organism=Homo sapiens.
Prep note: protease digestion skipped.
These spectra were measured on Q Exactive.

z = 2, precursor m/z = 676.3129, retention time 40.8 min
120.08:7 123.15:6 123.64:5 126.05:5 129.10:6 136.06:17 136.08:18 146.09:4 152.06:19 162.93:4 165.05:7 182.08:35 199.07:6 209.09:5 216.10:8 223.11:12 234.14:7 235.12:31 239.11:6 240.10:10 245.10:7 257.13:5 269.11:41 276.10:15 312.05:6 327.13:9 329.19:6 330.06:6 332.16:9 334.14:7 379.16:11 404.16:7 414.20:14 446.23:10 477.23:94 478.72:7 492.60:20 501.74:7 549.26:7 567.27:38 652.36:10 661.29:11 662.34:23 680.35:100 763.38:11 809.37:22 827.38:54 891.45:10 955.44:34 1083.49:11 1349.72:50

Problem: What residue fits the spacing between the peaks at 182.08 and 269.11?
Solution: Gap 87.03: serine (S), residue mass 87.03.

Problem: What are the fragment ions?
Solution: 182.08 -> y1 +Y; 269.11 -> y2 +S; 235.12 -> b2 +HP; 567.27 -> b5 +NFA; 680.35 -> b6 +L; 827.38 -> b7 +M[Oxidation]; 414.20 -> b7^2+; 955.44 -> b8 +Q; 379.16 -> y3-H2O; 549.26 -> b5-H2O; 662.34 -> b6-H2O; 809.37 -> b7-H2O; 891.45 -> b8-CH4SO; 652.36 -> a6; 216.10 -> internal-QS; 276.10 -> internal-M[Oxidation]Q; 404.16 -> internal-M[Oxidation]QQ; 120.08 -> imm(F); 136.08 -> imm(Y)

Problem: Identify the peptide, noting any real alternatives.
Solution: HPNFALM[Oxidation]QQSY - secure, 99%

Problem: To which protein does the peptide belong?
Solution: Gamma-tubulin complex component 6 (TUBGCP6, Q96RT7), residues 1767 to 1777.

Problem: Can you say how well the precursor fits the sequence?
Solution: Using the theoretical m/z of 676.3086, one obtains an error of +6.3 ppm.

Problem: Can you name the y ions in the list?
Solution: y1 and y2.

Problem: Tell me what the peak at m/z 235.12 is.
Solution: m/z 235.12 is labelled b2, which refers to the first 2 residues (HP), charge 1+.